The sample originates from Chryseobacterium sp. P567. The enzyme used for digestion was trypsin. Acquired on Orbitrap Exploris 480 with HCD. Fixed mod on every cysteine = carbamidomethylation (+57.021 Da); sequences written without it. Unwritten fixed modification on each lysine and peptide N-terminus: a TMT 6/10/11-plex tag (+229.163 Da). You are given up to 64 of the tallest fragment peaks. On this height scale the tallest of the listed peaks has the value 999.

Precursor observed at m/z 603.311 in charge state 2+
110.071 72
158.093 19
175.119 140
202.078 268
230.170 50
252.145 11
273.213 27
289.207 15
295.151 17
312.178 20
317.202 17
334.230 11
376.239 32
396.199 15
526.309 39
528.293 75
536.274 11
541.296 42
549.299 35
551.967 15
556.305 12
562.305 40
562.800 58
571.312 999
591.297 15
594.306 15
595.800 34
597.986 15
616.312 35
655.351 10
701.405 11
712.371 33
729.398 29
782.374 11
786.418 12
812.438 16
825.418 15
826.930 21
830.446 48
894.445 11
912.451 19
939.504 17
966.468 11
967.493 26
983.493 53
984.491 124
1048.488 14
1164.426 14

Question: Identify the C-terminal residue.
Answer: R, arginine.

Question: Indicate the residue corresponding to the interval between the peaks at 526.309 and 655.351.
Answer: The spacing comes out at 129.042. That corresponds to glutamate (E), residue mass 129.043.

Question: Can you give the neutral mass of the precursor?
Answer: Evaluating 2 × (m/z − 1.00728) gives 1204.607 Da.

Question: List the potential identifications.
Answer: SSM[Oxidation]ELTHR
Confidence: very strong

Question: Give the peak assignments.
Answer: y1 at 175.119; y2 at 312.178; y4 at 526.309; y5 at 655.351; b1 at 317.202; b6 at 894.445; y1-17 at 158.093; y2-17 at 295.151; y3-17 at 396.199; y7-64 at 825.418; b4-64 at 616.312; b5-64 at 729.398; b6-64 at 830.446; a1 at 289.207; a2 at 376.239; prec-64^2 at 571.312; prec-18^2 at 594.306; H immonium at 110.071; cleaved tag at 230.170

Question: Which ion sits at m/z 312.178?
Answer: For m/z 312.178, the assignment is y2: the last 2 residues (HR), charge 1+.

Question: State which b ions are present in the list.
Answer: b1 and b6.

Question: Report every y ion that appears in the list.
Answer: y1, y2, y4 and y5.

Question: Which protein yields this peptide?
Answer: Queuine tRNA-ribosyltransferase (tgt, A0A1Z3W6U7, Chryseobacterium indologenes), residues 160 to 167.